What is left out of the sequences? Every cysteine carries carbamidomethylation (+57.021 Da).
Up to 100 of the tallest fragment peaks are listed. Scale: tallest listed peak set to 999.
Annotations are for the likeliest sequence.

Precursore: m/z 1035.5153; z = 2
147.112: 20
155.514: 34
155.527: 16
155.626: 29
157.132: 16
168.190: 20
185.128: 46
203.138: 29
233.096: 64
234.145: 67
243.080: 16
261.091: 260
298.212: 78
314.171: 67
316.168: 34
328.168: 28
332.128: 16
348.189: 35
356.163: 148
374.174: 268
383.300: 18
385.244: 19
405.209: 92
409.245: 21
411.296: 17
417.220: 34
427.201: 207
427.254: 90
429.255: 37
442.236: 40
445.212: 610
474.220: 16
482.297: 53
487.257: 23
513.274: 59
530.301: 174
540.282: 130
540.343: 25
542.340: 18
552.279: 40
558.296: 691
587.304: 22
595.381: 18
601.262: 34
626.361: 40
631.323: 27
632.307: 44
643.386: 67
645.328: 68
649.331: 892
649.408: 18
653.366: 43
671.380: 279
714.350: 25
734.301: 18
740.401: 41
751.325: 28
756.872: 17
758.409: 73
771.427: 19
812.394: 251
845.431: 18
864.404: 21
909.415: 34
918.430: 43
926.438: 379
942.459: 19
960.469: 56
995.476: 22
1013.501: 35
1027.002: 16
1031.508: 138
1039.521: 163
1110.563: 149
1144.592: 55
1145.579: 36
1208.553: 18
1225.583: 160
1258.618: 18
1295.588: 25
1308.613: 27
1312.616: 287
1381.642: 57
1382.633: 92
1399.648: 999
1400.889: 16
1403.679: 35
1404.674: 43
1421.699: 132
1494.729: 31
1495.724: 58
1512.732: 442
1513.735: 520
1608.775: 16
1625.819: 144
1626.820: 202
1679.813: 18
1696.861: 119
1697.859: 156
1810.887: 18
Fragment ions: 1399.65 is y13 | 649.33 is y6 | 558.30 is b5 | 445.21 is b4 | 1513.74 is y14 isotope | 1512.73 is y14 | 926.44 is y8 | 1312.62 is y12 | 671.38 is b6 | 374.17 is b3 | 261.09 is b2 | 812.39 is y7 | 427.20 is b4-H2O | 1626.82 is y15 isotope | 530.30 is a5 | 1039.52 is y9 | 1225.58 is y11 | 1697.86 is y16 isotope | 1110.56 is y10 | 356.16 is b3-H2O | 1625.82 is y15 | 1031.51 is b10 | 1421.70 is b13 | 540.28 is b5-H2O | 1696.86 is y16 | 405.21 is y4 | 1382.63 is y13-NH3 | 298.21 is internal-IAL | 758.41 is b7 | 234.15 is y2 | 643.39 is a6 | 233.10 is a2 | 1381.64 is y13-H2O | 960.47 is b9 | 1144.59 is b11 | 185.13 is internal-IA | 632.31 is y6-NH3 | 1404.67 is b13-NH3 | 653.37 is b6-H2O | 740.40 is b7-H2O | 552.28 is y5 | 429.26 is internal-MIAL | 348.19 is y3 | 1013.50 is b10-H2O | 1403.68 is b13-H2O | 316.17 is internal-MIA | 417.22 is a4 | 909.42 is y8-NH3 | 1494.73 is y14-H2O | 631.32 is y6-H2O | 1295.59 is y12-NH3 | 147.11 is y1 | 942.46 is b9-H2O | 385.24 is internal-ALIS | 1679.81 is y16-NH3 | 1208.55 is y11-NH3 | 411.30 is internal-IALI | 756.87 is y14(2+) | 157.13 is internal-IA-CO | 1027.00 is p-NH3(2+) | 243.08 is b2-H2O
Candidate: EMIALISSDAINYPFGNSK
How sure: 99%
Share of listed intensity explained: 89%; Bond coverage: 17 of 18; Protein's organism: Schizosaccharomyces pombe; Neutral mass: 2069.016 Da; Stretches of unproven order: E1-M2

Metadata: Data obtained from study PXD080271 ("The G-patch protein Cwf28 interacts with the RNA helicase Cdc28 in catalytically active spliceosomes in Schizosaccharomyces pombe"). This one is from Schizosaccharomyces pombe. The sample: strain: h- cwf28-TAP::KanMX4; genotype: Cwf28 C-terminally TAP-tagged; material: tandem affinity purification eluate from cells; treatment: bait: Cwf28-TAP; medium: YE + 5S, 32 °C; extract: tandem affinity purification, tryptic digest. Enzyme used for proteolysis: trypsin. Setup: LTQ Orbitrap Elite, HCD.